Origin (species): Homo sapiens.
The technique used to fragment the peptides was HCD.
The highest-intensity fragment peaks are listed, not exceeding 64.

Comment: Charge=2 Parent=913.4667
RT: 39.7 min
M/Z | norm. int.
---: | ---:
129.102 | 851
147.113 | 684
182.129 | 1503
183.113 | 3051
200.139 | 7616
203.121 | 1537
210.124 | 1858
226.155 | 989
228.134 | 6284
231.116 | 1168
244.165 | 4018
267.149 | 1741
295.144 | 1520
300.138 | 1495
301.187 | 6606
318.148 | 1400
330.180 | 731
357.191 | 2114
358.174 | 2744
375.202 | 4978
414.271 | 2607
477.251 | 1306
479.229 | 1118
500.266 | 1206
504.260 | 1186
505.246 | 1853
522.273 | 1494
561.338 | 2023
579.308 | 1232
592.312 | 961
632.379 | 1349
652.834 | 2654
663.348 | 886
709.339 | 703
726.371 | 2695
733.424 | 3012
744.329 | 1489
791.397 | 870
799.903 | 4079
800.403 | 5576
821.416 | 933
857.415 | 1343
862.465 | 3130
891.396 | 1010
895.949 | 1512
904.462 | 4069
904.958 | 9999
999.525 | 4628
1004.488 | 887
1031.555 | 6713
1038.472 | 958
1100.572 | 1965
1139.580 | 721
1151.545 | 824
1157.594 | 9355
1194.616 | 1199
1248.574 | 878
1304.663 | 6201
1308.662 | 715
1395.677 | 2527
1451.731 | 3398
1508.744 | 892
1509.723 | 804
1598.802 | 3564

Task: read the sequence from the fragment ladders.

The precursor's neutral mass is 1824.919 Da, given m/z 913.4667 and charge 2+.

The y ladder begins at 19.018 (water plus a proton) and is read from the C-terminus:
y1 147.113: +128.095 = K
y2 244.165: +97.052 = P
y3 301.187: +57.022 = G
y4 414.271: +113.084 = L/I
y5 561.338: +147.067 = F
y6 632.379: +71.041 = A
y7 733.424: +101.045 = T
y8 862.465: +129.041 = E
y9 999.525: +137.060 = H
y10 1100.572: +101.047 = T
y11 1157.594: +57.022 = G
y12 1304.663: +147.069 = F
y13 1451.731: +147.068 = F
y14 1598.802: +147.071 = F
The whole peptide (MH+) lies 227.12 above the last y ion, matching maybe A + R, or L/I + N, or Q + V; order not shown

The b series is read from the N-terminus and starts from a proton (1.007):
b2 228.134: +227.127 = maybe A + R, or L/I + N, or Q + V; order not shown
b3 375.202: +147.068 = F
b4 522.273: +147.071 = F

The steps fix <gap 227.127>FFFGTHETAFLGPK, where a mass stands for residues that they leave open. Read L as L or I.

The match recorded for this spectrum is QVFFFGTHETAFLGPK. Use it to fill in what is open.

QV accounts for the 227.127 gap (calc. 227.127).
The peptide's calculated mass is 1824.920 Da.

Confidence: 99%
Marked peaks:
| m/z | ion |
|---|---|
| 904.96 | precursor-NH3++ |
| 1157.59 | y11 |
| 200.14 | a2 |
| 301.19 | y3 |
| 228.13 | b2 |
| 1304.66 | y12 |
| 800.40 | y14++ isotope |
| 375.20 | b3 |
| 999.53 | y9 |
| 799.90 | y14++ |
| 904.46 | precursor-H2O++ |
| 244.17 | y2 |
| 1598.80 | y14 |
| 1451.73 | y13 |
| 862.47 | y8 |
| 733.42 | y7 |
| 358.17 | b3-NH3 |
| 652.83 | y12++ |
| 414.27 | y4 |
| 357.19 | b3-H2O |
| 561.34 | y5 |
| 1100.57 | y10 |
| 210.12 | b2-H2O |
| 505.25 | b4-NH3 |
| 267.15 | int(FF-CO) |
| 295.14 | int(FF) |
| 522.27 | b4 |
| 632.38 | y6 |
| 500.27 | y9++ |
| 504.26 | b4-H2O |
| 226.16 | y2-H2O |
| 1248.57 | b11-NH3 |
| 791.40 | y14-NH3++ |
| 129.10 | y1-H2O |
| 1139.58 | y11-H2O |
| 709.34 | b6-NH3 |
| 147.11 | y1 |